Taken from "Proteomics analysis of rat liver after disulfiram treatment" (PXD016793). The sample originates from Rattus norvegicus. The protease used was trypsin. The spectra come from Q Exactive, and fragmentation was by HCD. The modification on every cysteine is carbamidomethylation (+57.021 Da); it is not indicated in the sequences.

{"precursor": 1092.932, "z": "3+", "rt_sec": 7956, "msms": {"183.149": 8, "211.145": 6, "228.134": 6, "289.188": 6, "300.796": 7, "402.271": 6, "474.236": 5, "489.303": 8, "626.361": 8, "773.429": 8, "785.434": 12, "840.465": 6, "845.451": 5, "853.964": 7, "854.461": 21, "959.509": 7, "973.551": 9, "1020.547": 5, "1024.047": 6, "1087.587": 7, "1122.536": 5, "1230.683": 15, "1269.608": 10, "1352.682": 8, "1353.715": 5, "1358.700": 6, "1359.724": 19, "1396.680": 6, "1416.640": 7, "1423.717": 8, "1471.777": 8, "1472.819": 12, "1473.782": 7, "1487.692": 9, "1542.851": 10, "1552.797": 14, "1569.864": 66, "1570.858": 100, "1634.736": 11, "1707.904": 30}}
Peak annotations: 183.15 is int. PL-CO, 211.15 is int. PL, 228.13 is b2, 289.19 is y3, 402.27 is y4, 489.30 is y5, 626.36 is y6, 773.43 is y7, 785.43 is y15^2, 845.45 is b15-H2O^2, 853.96 is y16^2, 854.46 is b15^2, 973.55 is y9, 1024.05 is b18^2, 1230.68 is y12, 1358.70 is b12, 1359.72 is y13, 1471.78 is b13, 1472.82 is y14, 1569.86 is y15, 1570.86 is b14, 1707.90 is b15
Match: LNSVQSSERPLFLVHPIEGSITVFHSLAAK
Estimated confidence: 90%
Mods: none; Formula: C149H238N40O43; Calculated mass: 3275.7666 Da; Intensity explained: 73%; Bonds covered: 14 of 29; Source protein: Fatty acid synthase (Fasn, P12785); Organism: Rattus norvegicus; Neutral mass: 3275.774 Da; Residues whose order the peaks leave open: L1-N2, S3-F12, G19-I21, T22-V23, A28-K30